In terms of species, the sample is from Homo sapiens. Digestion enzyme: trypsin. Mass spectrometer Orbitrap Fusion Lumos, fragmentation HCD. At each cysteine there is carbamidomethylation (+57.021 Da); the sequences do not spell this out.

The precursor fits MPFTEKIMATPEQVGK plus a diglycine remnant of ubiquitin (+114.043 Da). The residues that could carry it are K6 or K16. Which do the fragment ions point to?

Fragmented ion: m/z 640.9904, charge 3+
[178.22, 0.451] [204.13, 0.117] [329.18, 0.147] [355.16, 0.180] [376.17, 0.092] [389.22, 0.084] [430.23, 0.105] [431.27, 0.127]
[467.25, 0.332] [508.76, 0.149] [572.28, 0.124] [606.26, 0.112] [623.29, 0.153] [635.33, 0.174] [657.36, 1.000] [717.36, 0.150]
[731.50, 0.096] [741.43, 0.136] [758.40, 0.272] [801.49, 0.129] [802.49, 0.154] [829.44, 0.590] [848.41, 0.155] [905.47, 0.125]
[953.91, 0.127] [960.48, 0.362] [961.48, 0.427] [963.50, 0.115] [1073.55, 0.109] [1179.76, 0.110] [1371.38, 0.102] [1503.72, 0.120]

When tested against y6 at 657.36, y7 at 758.40 and b7 at 961.48, the placement at K6 holds and the placement at K16 does not. The residue carrying it is K6: MPFTEK(gg)IMATPEQVGK.

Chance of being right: 0.99
Assigned peaks:
204.13	y2
329.18	y6(2+)
355.16	int(PEQ)
376.17	b3
431.27	y4
606.26	b5
657.36	y6
717.36	int(PFTEK(gg))
758.40	y7
829.44	y8
848.41	b6
960.48	y9
961.48	b7
1073.55	y10